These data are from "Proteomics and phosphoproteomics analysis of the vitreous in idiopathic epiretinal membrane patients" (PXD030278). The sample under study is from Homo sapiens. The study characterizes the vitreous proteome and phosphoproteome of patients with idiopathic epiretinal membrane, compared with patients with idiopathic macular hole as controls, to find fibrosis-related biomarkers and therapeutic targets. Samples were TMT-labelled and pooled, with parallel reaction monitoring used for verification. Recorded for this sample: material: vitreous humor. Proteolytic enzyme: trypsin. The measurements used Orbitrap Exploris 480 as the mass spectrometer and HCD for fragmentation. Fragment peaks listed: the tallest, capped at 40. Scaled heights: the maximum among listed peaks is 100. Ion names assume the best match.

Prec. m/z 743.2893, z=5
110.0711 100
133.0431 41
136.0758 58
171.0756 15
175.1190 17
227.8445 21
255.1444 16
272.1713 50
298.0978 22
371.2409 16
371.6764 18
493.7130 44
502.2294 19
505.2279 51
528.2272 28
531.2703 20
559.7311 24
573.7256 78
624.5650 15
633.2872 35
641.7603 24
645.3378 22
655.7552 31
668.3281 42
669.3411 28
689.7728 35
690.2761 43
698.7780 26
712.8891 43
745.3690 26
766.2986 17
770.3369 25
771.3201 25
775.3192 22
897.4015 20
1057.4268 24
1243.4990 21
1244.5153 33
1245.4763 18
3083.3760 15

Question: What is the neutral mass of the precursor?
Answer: 3711.410 Da, the result of (m/z minus 1.00728) times 5.

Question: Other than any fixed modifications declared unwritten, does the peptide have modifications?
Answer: Yes: a TMT 6/10/11-plex tag on the N-terminus, carbamidomethylation on C1, carbamidomethylation on C7, carbamidomethylation on C10, carbamidomethylation on C17, carbamidomethylation on C20 and carbamidomethylation on C24.

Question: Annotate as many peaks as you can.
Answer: y1 +R (175.1190), y2 +P (272.1713), y3 +V (371.2409), y4 +C[+57.0215] (531.2703), y5 +H (668.3281), y7 +ND (897.4015), y8 +C[+57.0215] (1057.4268), y9 +W (1243.4990), b2 +[+229.1629]-C[+57.0215]D (505.2279), b3 +Q (633.2872), b4 +H (770.3369), b6 2+ +TD (493.7130), b7 2+ +C[+57.0215] (573.7256), b9 2+ +YS (698.7780), y2-NH3 (255.1444), b9-H2O 2+ (689.7728), internal-C[+57.0215]H (298.0978), Imm-H (110.0711), Imm-C(cam) (133.0431), Imm-Y (136.0758), b9-H2O 2+ 13C (690.2761)

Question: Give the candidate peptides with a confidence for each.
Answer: [+229.1629]-C[+57.0215]DQHTDC[+57.0215]YSC[+57.0215]TANTNDC[+57.0215]HWC[+57.0215]NDHC[+57.0215]VPR
Probability: 0.99

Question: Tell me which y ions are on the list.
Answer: y1, y2, y3, y4, y5, y7, y8 and y9.